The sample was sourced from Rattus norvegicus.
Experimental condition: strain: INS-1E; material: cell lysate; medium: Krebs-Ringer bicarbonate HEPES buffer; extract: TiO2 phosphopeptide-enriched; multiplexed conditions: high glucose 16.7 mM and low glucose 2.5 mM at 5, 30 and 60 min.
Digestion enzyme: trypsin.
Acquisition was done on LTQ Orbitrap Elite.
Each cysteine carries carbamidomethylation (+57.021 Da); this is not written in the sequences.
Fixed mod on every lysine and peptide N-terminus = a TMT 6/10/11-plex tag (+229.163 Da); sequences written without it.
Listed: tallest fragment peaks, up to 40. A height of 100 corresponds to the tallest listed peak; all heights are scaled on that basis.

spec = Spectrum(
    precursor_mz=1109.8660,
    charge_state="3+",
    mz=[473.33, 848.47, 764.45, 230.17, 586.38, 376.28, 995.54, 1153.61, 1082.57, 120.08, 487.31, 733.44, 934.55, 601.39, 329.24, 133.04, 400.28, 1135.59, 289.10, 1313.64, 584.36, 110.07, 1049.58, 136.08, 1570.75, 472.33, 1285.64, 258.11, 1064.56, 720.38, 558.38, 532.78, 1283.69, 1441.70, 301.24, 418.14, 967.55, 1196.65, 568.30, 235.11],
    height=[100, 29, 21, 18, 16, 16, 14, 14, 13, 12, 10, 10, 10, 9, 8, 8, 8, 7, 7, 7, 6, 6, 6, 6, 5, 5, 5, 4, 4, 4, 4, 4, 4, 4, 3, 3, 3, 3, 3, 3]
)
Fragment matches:
mz,ion
376.28,y1 +K
473.33,y2 +P
601.39,y3 +Q
764.45,y4 +Y
934.55,y6 +GI
1049.58,y7 +D
1196.65,y8 +F
1283.69,y9 +S
329.24,b1 +V
400.28,b2 +A
487.31,b3 +S
586.38,b4 +V
733.44,b5 +F
848.47,b6 +D
995.54,b7 +F
1082.57,b8 +S
1153.61,b9 +A
1313.64,b10 +C
1441.70,b11 +Q
1570.75,b12 +E
584.36,y3-NH3
1064.56,b8-H2O
1135.59,b9-H2O
301.24,a1
558.38,a4
967.55,a7
1285.64,a10
235.11,internal FS
258.11,internal QE
289.10,internal CQ
418.14,internal CQE
120.08,imm F
133.04,imm C(cam)
136.08,imm Y
230.17,cleaved tag
Proposed sequence: VASVFDFSACQEQDACSFDGIYQPK (0.99)
Modified residues: only the fixed ones
Chemical formula: C141[13C]8H221N33[15N]2O47S2
Theoretical neutral mass: 3326.5630 Da
Error: +4.0 ppm
Explained intensity: 95%
Bonds covered: 20 of 24
Protein's organism: Rattus norvegicus
Measured neutral mass: 3326.576 Da